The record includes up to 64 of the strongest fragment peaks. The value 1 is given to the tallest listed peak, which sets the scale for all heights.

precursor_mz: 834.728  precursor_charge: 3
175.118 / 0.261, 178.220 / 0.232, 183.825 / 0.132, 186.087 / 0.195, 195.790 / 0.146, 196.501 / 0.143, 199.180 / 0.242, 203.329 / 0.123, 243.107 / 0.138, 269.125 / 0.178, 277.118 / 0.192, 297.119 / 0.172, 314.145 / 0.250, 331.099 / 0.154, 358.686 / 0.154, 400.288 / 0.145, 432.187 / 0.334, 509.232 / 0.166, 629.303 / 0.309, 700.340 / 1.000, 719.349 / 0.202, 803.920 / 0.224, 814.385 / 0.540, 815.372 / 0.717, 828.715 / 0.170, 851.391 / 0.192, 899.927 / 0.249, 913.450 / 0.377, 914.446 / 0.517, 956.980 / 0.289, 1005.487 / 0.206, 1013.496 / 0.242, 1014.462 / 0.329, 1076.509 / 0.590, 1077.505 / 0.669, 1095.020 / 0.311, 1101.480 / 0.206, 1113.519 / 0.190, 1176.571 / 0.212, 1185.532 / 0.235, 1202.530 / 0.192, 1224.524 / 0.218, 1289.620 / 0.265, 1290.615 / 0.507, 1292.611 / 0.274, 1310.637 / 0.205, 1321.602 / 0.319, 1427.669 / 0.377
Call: AGANYNINEKHNVYVN[Deamidated]AGFYSR (prob. 65%) / AGANYNINEKHN[Deamidated]VYVNAGFYSR (prob. 25%)
These differ only in where the modification sits.
Protein match: SusC-like TonB-dependent receptor (Fjoh_0736, A5FLZ8)
Observed mass: 2501.162 Da
Annotation (best match): 175.118 -> y1, 186.087 -> int. AN, 243.107 -> int. GAN, 297.119 -> b4-NH3, 314.145 -> b4, 629.303 -> y5, 700.340 -> y6, 815.372 -> y7, 828.715 -> parent-H2O+++, 899.927 -> y15++, 914.446 -> y8, 1013.496 -> y17++, 1077.505 -> y9, 1095.020 -> y18++, 1176.571 -> y10, 1290.615 -> y11, 1427.669 -> y12

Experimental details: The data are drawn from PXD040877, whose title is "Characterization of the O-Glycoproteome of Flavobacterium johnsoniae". Sample source (organism): Flavobacterium johnsoniae UW101. Peptides were generated by digestion with trypsin. Data acquired on Orbitrap Fusion Lumos.